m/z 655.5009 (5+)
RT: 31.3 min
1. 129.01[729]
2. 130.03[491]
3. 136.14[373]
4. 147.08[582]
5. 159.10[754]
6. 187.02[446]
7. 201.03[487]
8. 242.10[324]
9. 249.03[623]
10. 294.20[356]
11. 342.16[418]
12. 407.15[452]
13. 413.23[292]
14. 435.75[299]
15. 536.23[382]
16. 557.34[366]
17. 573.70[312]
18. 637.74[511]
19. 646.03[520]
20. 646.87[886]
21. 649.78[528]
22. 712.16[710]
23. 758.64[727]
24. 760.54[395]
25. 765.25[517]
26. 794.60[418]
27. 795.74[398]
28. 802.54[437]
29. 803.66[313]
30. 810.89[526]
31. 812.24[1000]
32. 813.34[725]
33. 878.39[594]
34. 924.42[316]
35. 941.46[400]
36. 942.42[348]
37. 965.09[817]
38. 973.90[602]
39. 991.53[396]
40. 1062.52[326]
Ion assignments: 147.08 is y1 +K | 294.20 is y2 +M[Oxidation] | 407.15 is y3 +I | 536.23 is y4 +E | 812.24 is y6 +FE | 941.46 is y7 +E | 159.10 is b2 +AS | 973.90 is b19++ | 649.78 is b19+++ | 129.01 is y1-H2O | 136.14 is Y immonium
Suggested sequence: ASTPYNHHGSRDSGPPPSTVSEAEFEEIM[Oxidation]K - 0.90
Matched intensity: 31%; Measured neutral mass: 3272.468 Da

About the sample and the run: The sample under study is from Mus musculus. Recorded for this sample: strain: Swiss; material: brain synaptic membrane fraction; time: postnatal day 15; extract: co-immunoprecipitation, on-bead tryptic digest. Proteolysis was carried out with trypsin. Measured on Orbitrap Fusion (HCD). Fragment tolerance: 0.5 m/z.